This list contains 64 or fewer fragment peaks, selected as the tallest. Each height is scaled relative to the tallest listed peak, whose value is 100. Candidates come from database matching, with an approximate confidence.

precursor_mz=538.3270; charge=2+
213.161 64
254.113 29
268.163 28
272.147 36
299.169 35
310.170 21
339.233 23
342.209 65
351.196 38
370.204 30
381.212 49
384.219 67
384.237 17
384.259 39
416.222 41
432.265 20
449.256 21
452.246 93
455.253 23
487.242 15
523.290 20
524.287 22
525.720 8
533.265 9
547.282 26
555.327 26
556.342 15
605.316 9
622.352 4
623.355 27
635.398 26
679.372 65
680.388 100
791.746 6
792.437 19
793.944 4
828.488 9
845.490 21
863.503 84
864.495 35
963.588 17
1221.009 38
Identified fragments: 452.246 = y4, 863.503 = y9, 679.372 = y7, 213.161 = b2, 381.212 = y3, 299.169 = GVAA internal, 523.290 = y5, 622.352 = y6
Sequence: IVALGVAAAYK, probability 99%
Theoretical neutral mass: 1074.6437 Da
Share of listed intensity explained: 31%
Bonds covered: 6 of 10
Source protein: Cytochrome c oxidase subunit 6C (Cox6c, Q9CPQ1)
Location: 29-39
Protein's organism: Mus musculus
Neutral mass: 1074.639 Da
Cleavage: one end was not made by the enzyme

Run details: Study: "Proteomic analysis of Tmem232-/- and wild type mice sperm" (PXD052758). The sample comes from Mus musculus. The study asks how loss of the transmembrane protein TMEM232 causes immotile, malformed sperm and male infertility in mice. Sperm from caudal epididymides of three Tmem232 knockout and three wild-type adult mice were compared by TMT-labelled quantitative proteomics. Recorded for this sample: material: sperm from caudal epididymis; time: 8 weeks old; multiplexed genotypes: Tmem232 knockout and wild type. The proteins had been digested by trypsin. The instrument was timsTOF Pro. Fragment peaks have been charge-reduced to 1+ wherever their charge could be determined.